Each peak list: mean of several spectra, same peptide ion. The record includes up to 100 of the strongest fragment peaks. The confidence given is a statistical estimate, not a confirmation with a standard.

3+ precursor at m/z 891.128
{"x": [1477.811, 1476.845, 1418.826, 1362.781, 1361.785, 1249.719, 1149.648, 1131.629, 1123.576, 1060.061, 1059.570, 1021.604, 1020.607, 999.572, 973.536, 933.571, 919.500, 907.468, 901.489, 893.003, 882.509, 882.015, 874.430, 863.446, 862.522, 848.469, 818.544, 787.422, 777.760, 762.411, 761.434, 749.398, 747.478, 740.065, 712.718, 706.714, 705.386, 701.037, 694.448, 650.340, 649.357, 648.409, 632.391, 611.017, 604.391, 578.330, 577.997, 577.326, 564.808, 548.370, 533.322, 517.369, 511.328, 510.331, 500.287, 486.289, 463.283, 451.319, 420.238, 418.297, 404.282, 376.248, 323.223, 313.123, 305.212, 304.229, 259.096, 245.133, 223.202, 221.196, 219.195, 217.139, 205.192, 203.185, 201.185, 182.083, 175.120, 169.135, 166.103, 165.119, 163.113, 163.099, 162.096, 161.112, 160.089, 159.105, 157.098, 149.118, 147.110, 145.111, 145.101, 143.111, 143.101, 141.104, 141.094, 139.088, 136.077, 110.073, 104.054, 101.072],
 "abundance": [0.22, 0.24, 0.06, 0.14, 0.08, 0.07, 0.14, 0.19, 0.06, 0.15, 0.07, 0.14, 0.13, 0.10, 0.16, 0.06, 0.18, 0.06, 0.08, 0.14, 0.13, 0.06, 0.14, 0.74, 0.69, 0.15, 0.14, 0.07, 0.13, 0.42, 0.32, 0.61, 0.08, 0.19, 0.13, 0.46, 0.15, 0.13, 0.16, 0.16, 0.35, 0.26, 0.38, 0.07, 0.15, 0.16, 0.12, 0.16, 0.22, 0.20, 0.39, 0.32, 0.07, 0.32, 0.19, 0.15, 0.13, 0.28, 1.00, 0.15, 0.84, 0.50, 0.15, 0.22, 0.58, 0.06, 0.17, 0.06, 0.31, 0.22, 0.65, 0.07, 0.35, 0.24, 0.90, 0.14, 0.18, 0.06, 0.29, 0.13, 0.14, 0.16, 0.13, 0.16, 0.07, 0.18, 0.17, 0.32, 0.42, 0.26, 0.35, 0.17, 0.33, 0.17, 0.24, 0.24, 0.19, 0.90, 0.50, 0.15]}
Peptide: [iTRAQ8plex]-VIMVDHEGNK[iTRAQ8plex]VDGDQIMY
ID confidence: 99%
Next best: -
Modifications: an iTRAQ 8-plex tag on the N-terminus and an iTRAQ 8-plex tag on K10 | Chemical formula: C102[13C]14H187N29[15N]2O36S2 | Cleavages seen: 11 of 17 | Source protein: Phosphoglucosamine mutase (glmM, P31120)
Annotation: 110.073 (immonium H) | 404.282 (b1+) | 305.212 (tag ion) | 104.054 (immonium M) | 517.369 (b2+) | 648.409 (b3+) | 313.123 (y2+) | 564.808 (b7++) | 136.077 (immonium Y) | 500.287 (b6++) | 973.536 (b12++) | 650.340 (b9++) | 1060.061 (b14++ isotope) | 101.072 (immonium Q) | 182.083 (y1+) | 999.572 (b6+) | 747.478 (b4+) | 1059.570 (b14++)

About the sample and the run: Sample from Escherichia coli. Ions fragmented via HCD.